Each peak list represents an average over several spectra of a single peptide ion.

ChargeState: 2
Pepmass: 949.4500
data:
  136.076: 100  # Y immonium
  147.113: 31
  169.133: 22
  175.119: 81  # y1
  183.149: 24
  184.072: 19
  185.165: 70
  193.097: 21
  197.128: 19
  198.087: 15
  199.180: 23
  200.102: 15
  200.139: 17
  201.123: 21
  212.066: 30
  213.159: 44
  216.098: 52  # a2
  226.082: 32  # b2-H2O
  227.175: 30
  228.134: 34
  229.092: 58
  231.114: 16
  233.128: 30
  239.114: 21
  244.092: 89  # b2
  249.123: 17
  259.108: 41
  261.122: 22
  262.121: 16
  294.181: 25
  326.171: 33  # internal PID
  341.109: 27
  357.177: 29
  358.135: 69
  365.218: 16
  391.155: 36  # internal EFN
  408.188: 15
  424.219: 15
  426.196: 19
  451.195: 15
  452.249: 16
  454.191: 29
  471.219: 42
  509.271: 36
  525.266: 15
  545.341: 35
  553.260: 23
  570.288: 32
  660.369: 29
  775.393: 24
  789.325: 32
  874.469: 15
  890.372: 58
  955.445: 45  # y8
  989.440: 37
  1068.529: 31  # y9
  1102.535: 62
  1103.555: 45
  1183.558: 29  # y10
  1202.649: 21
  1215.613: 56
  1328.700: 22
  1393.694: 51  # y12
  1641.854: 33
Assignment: NEFNPIDISSYNISER
Estimated probability: 90%
Modifications: none; Chemical formula: C82H124N22O30; Share of listed intensity explained: 27%

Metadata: The biological material was derived from Escherichia coli. Fragmentation was carried out by HCD.